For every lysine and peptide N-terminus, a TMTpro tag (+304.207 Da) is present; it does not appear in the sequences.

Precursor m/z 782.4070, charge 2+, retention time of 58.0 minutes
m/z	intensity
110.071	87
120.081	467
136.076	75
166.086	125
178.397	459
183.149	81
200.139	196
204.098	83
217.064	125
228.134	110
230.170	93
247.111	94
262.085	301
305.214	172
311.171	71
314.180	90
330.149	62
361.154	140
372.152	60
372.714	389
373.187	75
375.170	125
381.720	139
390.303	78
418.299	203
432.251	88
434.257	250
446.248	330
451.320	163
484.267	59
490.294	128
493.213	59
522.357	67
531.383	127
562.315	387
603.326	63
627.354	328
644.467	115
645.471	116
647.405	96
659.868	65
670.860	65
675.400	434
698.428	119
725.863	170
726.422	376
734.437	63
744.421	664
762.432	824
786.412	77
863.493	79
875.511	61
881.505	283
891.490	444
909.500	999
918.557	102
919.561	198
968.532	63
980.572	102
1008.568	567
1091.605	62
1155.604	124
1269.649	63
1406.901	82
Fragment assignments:
434.257	b1 +E
562.315	b2 +Q
675.400	b3 +L
762.432	b4 +S
909.500	b5 +F
1008.568	b6 +V
1155.604	b7 +M(ox)
1269.649	b8 +N
744.421	b4-H2O
891.490	b5-H2O
1091.605	b7-CH4SO
647.405	a3
734.437	a4
881.505	a5
980.572	a6
200.139	NL-CO internal
228.134	NL internal
247.111	VM(ox) internal
262.085	M(ox)N internal
361.154	VM(ox)N internal
375.170	M(ox)NL internal
120.081	imm(F)
136.076	imm(Y)
305.214	whole tag
Sequences that fit:
  EQLSFVM(ox)NLY | confident, 99%
Modifications: oxidation on M7
Chemical formula: C65[13C]7H111N13[15N]2O21S
Calculated mass: 1562.7975 Da
Explained intensity: 57%
Source protein: 1,3-beta-glucanosyltransferase GAS1 (GAS1, P22146)
Location: 425-434
Species: Saccharomyces cerevisiae
Measured neutral mass: 1562.799 Da
Cleavage: one end was not made by the enzyme

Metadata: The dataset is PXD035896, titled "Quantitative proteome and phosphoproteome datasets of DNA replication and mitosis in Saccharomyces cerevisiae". This one is from Saccharomyces cerevisiae. The sample: strain: W303; material: cells; genotype: wild type; medium: YEPD (yeast extract, peptone, glucose); method: TMT isobaric labelling. The enzyme used for digestion was trypsin. How were the ions fragmented? By HCD.